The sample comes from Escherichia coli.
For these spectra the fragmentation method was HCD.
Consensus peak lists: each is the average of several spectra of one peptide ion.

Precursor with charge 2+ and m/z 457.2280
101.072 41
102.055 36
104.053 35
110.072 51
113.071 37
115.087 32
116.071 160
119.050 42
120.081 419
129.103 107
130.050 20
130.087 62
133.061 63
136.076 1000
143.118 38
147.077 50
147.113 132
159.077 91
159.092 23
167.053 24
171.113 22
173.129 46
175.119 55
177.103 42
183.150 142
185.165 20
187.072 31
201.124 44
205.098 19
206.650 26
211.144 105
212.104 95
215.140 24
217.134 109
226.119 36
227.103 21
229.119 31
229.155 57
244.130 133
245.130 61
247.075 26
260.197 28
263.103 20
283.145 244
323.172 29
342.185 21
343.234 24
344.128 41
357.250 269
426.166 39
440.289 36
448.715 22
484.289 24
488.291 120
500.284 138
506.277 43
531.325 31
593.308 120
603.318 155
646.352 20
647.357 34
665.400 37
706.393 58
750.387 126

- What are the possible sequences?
  YFDMPIK, almost certain, 99%

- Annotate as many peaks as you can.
  147.113 -> y1 | 260.197 -> y2 | 357.250 -> y3 | 488.291 -> y4 | 603.318 -> y5 | 750.387 -> y6 | 426.166 -> b3 | 129.103 -> y1-H2O | 130.087 -> y1-NH3 | 283.145 -> a2 | 448.715 -> p-NH3²⁺ | 183.150 -> internal PI-CO | 211.144 -> internal PI | 247.075 -> internal DM | 263.103 -> internal FD | 342.185 -> internal MPI | 344.128 -> internal DMP | 104.053 -> imm. M | 120.081 -> imm. F | 136.076 -> imm. Y